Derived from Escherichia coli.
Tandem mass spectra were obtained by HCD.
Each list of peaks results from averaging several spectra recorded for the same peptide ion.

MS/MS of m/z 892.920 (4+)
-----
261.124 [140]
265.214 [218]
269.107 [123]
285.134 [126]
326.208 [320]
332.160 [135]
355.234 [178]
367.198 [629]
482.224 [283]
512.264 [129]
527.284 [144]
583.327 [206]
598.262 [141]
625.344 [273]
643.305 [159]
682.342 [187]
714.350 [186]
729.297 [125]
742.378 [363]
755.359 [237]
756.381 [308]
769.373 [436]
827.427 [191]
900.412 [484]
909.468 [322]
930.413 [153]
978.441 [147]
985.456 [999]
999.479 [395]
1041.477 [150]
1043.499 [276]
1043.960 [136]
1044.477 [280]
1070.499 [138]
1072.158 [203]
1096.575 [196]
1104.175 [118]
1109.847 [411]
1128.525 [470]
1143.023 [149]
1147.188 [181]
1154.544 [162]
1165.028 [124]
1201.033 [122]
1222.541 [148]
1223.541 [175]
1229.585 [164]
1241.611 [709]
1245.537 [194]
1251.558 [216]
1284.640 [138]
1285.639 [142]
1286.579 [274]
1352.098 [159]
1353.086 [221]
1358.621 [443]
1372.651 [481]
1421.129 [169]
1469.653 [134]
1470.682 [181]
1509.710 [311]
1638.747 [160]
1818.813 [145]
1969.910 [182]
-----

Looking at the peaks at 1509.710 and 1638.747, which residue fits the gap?
The spacing of 129.037 matches glutamate (E), whose residue mass is 129.043.

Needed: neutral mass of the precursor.
Take the m/z, subtract 1.00728, multiply what remains by 4, and you get 3567.651 Da.

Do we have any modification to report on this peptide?
No, none.

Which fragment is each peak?
367.198 y3 +GYK | 482.224 y4 +D | 682.342 y6 +SI | 769.373 y7 +S | 900.412 y8 +M | 999.479 y9 +V | 1128.525 y10 +E | 1241.611 y11 +L | 1372.651 y12 +M | 1509.710 y13 +H | 755.359 y13(2+) | 1638.747 y14 +E | 1969.910 y17 +PYA | 985.456 y17(2+) | 1143.023 y19(2+) +WE | 1286.579 y22(2+) +ATD | 1352.098 y23(2+) +M | 1072.158 y28(3+) | 1109.847 y29(3+) +L | 355.234 b3 +LQL | 1284.640 b12 | 1041.477 y18-17(2+) | 261.124 int PY | 269.107 int HM | 285.134 int FH | 332.160 int PYA | 598.262 int PYAEH | 729.297 int PYAEHM | 1285.639 b12 M+1

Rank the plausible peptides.
LQLGGIFHMATDWEPYAEHMLEVMSSIDGYK
Estimated confidence: secure

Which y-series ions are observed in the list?
y3, y4, y6, y7, y8, y9, y10, y11, y12, y13, y14, y17, y19, y22, y23, y28 and y29.